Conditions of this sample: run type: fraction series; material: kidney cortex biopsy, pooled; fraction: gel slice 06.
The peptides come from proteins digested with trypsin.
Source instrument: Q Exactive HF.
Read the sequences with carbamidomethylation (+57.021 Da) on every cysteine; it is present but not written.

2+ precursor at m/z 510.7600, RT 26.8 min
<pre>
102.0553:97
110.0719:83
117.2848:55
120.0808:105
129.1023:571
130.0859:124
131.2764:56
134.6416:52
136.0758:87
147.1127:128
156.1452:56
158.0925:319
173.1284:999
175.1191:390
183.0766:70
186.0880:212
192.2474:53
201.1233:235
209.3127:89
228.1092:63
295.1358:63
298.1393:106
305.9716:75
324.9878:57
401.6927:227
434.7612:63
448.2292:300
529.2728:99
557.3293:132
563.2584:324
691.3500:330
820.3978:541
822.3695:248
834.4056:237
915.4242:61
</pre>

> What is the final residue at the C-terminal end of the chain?
Arginine (R).

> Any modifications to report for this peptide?
None.

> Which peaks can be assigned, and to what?
y1 (175.1191) | y3 (448.2292) | y4 (563.2584) | y5 (691.3500) | y6 (820.3978) | b2 (201.1233) | y1-17 (158.0925) | y6-18^2 (401.6927) | a2 (173.1284) | E immonium (102.0553)

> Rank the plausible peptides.
SLEKDSWR (very strong)

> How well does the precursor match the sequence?
+1.8 ppm, based on a calculated m/z of 510.7591.